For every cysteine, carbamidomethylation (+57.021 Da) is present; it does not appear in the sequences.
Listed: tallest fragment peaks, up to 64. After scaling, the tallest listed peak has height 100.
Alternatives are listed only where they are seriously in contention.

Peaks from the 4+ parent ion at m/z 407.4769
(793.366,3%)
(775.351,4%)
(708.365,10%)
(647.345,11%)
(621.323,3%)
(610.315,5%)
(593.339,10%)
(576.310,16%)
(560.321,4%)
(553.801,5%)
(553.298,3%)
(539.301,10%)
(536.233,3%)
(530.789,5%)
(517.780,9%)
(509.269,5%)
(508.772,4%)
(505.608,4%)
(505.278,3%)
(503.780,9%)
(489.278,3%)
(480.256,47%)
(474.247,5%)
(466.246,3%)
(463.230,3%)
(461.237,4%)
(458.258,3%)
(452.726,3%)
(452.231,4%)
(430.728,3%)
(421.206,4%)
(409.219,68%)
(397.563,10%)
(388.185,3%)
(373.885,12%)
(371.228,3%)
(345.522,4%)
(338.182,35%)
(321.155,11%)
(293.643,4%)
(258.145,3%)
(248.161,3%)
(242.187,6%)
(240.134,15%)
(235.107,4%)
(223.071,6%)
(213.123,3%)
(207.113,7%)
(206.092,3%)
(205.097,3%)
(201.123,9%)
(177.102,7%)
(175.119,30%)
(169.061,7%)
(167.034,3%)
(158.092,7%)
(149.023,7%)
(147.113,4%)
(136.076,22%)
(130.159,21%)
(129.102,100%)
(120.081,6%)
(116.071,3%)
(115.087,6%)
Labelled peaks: 409.219 (y3+); 480.256 (y4+); 338.182 (y2+); 175.119 (y1+); 136.076 (imm. Y); 576.310 (y5-NH3+); 240.134 (internal-KE-H2O); 321.155 (y2-NH3+); 708.365 (y6+); 593.339 (y5+); 517.780 (b8++); 158.092 (y1-NH3+); 207.113 (internal-AY-CO); 242.187 (b2+); 509.269 (b8-NH3++); 474.247 (y8-H2O++); 508.772 (b8-H2O++); 345.522 (b8+++); 505.608 (y12+++ isotope); 421.206 (internal-EKY); 235.107 (internal-AY); 505.278 (y12+++); 463.230 (y4-NH3+); 536.233 (internal-YEKD); 258.145 (internal-KE); 371.228 (b3+)
First choice: LKEKYEKDIAAYR
Match probability: 99%
Other candidates: none in contention
Elemental formula: C74H119N19O22
Calculated monoisotopic mass: 1625.8777 Da
Error: +0.5 ppm
Stretches of unproven order: K4-K7

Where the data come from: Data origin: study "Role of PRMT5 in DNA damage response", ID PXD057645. Source species: Homo sapiens. Conditions of this sample: treatment: untreated. Digested with trypsin. Data were collected with HCD fragmentation on Orbitrap Exploris 240.